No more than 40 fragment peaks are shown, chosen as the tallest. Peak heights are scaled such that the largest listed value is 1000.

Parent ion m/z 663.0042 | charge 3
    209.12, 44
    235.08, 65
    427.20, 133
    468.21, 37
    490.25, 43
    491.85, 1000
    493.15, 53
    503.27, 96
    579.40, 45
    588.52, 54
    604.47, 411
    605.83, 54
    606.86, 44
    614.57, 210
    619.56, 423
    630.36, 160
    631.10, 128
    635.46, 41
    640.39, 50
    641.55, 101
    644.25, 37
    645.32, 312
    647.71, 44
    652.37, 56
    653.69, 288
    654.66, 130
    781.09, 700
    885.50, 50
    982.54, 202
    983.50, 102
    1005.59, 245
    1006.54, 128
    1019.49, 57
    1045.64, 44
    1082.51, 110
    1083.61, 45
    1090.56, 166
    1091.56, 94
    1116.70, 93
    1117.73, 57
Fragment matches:
209.12 y3²⁺
427.20 b4
491.85 y8²⁺
503.27 b10²⁺
604.47 y11²⁺
635.46 b6-NH3
652.37 b6
781.09 y14²⁺
885.50 y7
982.54 y8
983.50 y8 M+1
1005.59 b10
1006.54 b10 M+1
Possible identities:
1) IGQQPQQPGAPPQQDYTK[+6.0201] (confidence 0.90)
Mods: a heavy SILAC label on K18; Formula: C80[13C]6H133N25O29; Monoisotopic mass: 1985.9902 Da; Mass error: +0.3 ppm; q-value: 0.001; Protein: Far upstream element-binding protein 2 (KHSRP, Q92945); Protein positions: 629-646; Protein's organism: Homo sapiens

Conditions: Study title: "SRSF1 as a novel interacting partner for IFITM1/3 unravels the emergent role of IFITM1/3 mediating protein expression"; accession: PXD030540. Organism(s): Homo sapiens. The sample: strain: SiHa; material: cell lysate streptavidin pull-down eluate; time: 24 h after transfection; extract: streptavidin affinity purification; silac mix: SBP-IFITM1 pull-down vs SBP-empty vector pull-down. Protease for the digest: trypsin. Instrument: LTQ Orbitrap Elite, CID. Expect fragment mass errors of up to 0.5 m/z.